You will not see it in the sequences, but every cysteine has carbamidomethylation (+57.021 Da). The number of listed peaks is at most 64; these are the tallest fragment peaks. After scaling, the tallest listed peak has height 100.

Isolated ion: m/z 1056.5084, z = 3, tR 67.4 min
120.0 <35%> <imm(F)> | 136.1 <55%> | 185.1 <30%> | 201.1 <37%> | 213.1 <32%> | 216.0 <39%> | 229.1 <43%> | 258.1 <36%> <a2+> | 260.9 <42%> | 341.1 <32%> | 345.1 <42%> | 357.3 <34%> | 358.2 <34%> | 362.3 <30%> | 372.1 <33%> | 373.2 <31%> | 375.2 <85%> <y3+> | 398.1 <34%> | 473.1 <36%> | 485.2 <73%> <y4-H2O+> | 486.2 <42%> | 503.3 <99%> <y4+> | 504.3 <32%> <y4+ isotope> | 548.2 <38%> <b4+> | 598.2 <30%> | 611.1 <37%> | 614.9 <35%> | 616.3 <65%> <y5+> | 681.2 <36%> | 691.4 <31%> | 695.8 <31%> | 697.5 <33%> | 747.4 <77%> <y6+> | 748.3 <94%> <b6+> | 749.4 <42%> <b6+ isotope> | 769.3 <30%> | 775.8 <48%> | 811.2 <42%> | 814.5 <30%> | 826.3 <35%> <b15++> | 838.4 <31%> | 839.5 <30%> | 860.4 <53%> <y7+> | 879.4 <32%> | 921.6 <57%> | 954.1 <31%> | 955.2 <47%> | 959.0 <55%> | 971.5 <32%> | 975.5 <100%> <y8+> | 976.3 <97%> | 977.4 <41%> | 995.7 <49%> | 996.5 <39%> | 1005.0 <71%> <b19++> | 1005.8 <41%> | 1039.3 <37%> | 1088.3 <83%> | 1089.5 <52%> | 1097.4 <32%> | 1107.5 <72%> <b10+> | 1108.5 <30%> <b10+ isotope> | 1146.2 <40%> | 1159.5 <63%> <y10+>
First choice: ERFDSIGNGMLSSQEASQAAIDLMLQNNK
Est. probability: 0.99
Lower-ranked matches: none in contention
Precursor mass error: +0.3 ppm
Intensity explained: 38%
Protein match: Partitioning protein REP2 (REP2, P03872)
Protein positions: 96-124
Organism: Saccharomyces cerevisiae
Observed mass: 3166.503 Da

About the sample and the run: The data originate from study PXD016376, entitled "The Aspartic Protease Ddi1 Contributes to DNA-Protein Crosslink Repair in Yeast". The sample was prepared from Saccharomyces cerevisiae. The sample: material: chromatin fraction. Digest: trypsin. MS instrument: Orbitrap Fusion | fragmentation: HCD. MS2 resolution: low (0.5 m/z tolerance).